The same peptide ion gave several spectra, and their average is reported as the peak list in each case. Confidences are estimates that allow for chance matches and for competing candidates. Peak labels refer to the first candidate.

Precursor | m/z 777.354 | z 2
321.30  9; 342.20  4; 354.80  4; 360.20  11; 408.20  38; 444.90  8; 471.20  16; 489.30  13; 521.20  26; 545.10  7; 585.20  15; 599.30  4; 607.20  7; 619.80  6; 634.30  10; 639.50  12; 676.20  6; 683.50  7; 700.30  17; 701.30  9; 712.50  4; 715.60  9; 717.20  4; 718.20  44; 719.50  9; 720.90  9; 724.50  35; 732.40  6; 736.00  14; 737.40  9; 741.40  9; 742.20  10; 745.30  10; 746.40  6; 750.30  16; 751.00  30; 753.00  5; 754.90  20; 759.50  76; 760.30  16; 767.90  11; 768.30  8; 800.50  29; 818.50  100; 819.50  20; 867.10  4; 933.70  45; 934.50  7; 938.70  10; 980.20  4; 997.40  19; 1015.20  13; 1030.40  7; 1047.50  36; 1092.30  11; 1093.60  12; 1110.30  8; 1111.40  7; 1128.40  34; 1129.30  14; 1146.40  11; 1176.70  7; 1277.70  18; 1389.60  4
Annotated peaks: y3 = 321.30, y4 = 408.20, y5 = 521.20, y6 = 634.30, y8 = 818.50, y9 = 933.70, y10 = 1047.50, y11 = 1176.70, y12 = 1277.70, y12 2+ = 639.50, b6 = 736.00, b10 = 1146.40, y8-H2O = 800.50, y10-NH3 = 1030.40, b3-H2O = 360.20, b4-H2O = 489.30, b6-H2O = 718.20, b10-H2O = 1128.40, b13-H2O = 1389.60, p-H2O 2+ = 768.30, y8 M+1 = 819.50, b10-H2O M+1 = 1129.30
Peptide call: EM(+15.99)TENDPSLLSSSK
Chance of being right: 99%
Modified residues: oxidation on M2
Matched intensity: 51%
Bond coverage: 9 of 13
Source protein: Uncharacterized zinc transporter P8A3.03 (SPAP8A3.03, Q9UT11)
Species: Schizosaccharomyces pombe
Order not fixed by the main ion series: E1-M2, P7-S8, S12-K14

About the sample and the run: Derived from Schizosaccharomyces pombe. The fragments were produced by CID. Fragment tolerance: 0.5 m/z.